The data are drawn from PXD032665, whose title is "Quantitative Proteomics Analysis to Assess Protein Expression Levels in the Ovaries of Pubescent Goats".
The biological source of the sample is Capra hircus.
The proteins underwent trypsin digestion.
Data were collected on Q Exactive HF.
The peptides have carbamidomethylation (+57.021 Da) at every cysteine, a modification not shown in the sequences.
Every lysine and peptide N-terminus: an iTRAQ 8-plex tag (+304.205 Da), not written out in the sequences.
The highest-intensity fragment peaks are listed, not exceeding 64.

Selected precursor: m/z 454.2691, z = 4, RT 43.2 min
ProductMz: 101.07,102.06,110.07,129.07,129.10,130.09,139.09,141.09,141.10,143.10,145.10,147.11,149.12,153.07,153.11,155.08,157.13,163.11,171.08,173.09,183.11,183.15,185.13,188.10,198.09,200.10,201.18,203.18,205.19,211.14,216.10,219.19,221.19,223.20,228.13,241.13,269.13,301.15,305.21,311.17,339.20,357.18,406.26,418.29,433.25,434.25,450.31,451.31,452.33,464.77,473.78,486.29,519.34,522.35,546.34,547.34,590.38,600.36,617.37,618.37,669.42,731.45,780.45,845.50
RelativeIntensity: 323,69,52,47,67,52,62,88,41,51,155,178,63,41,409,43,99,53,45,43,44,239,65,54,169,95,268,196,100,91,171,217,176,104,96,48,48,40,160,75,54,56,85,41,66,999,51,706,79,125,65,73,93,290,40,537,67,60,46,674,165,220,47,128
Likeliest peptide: ELALNTAQFAK - 0.99
PTMs: only the fixed ones | Formula: C68[13C]14H136N20[15N]2O23 | Mass error: -4.7 ppm | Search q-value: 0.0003 | Neutral mass: 1813.047 Da
Ion assignments: 101.07 [imm Q], 102.06 [imm E], 155.08 [internal-TA-H2O], 157.13 [internal-LA-CO], 173.09 [internal-TA], 185.13 [internal-LA], 198.09 [internal-NT-H2O], 200.10 [internal-AQ], 216.10 [internal-NT], 228.13 [internal-LN], 301.15 [internal-TAQ], 406.26 [a1], 434.25 [b1], 451.31 [y1], 519.34 [a2], 522.35 [y2], 547.34 [b2], 590.38 [a3], 600.36 [b3-H2O], 618.37 [b3], 669.42 [y3], 731.45 [b4], 780.45 [y4-NH3], 845.50 [b5]